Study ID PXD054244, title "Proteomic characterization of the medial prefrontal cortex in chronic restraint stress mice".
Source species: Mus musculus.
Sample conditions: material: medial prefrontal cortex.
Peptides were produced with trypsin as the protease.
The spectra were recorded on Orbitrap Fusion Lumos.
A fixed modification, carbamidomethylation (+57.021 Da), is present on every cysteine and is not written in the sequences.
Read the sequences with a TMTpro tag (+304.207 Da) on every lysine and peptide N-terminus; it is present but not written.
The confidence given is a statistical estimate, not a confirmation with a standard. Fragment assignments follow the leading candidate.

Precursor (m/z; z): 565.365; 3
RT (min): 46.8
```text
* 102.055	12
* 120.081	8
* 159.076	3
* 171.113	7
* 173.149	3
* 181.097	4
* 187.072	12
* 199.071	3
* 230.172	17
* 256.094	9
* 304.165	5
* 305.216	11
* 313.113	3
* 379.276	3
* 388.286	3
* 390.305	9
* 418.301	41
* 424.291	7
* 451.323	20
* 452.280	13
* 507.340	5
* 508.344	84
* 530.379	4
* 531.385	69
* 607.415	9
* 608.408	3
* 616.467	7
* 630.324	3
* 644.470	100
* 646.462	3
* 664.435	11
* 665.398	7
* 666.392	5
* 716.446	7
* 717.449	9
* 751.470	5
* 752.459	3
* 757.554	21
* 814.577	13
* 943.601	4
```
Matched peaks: 102.055 immonium E, 159.076 int GE-CO, 171.113 int IG, 187.072 int GE, 305.216 whole tag, 390.305 a1, 418.301 b1, 451.323 y1, 508.344 y2, 531.385 b2, 607.415 y3, 644.470 b3, 664.435 y4, 751.470 y5, 757.554 b4, 814.577 b5
Ranked matches:
1. ILIIGESGVGK (firm, 99%)
Bond coverage: 10 of 10
Protein's organism: Mus musculus
Observed mass: 1693.073 Da
Residues the ladder does not order: none